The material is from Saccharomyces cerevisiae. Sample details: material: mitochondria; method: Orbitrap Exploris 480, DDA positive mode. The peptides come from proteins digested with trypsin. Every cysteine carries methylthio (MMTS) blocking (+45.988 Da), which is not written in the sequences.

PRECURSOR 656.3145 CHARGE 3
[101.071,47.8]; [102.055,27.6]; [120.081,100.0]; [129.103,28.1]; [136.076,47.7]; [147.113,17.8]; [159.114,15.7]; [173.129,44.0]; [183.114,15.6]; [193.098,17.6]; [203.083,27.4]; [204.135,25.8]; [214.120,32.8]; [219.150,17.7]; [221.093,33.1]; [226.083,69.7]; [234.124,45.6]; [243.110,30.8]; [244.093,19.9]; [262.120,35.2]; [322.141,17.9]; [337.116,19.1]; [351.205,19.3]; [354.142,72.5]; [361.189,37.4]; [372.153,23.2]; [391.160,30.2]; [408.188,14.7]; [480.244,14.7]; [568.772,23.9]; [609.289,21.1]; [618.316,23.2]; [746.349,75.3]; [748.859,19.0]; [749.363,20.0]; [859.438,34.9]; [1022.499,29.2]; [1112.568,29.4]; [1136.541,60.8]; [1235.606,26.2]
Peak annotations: {"147.113": "y1", "204.135": "y2", "351.205": "y3", "480.244": "y4", "609.289": "y5", "746.349": "y6", "859.438": "y7", "1022.499": "y8", "1136.541": "y9", "568.772": "y9 2+", "1235.606": "y10", "618.316": "y10 2+", "748.859": "y12 2+", "244.093": "b2", "372.153": "b3", "129.103": "y1-H2O", "226.083": "b2-H2O", "354.142": "b3-H2O", "102.055": "a1", "214.120": "internal-VN", "234.124": "internal-NF-CO", "243.110": "internal-NQ", "262.120": "internal-NF", "361.189": "internal-VNF", "101.071": "immonium Q", "120.081": "immonium F", "136.076": "immonium Y", "749.363": "y12 2+ M+1"}
Rank 1: ENQVNFVNYIHEEFGK 99%
Modifications: none
Precursor mass error: -0.2 ppm
Explained intensity: 78%
Source protein: Succinate dehydrogenase assembly factor 1, mitochondrial (SDH6, Q3E785)
Position in protein: 29-44
Protein's organism: Saccharomyces cerevisiae
Residues the ladder does not order: E1-N2, N5-F6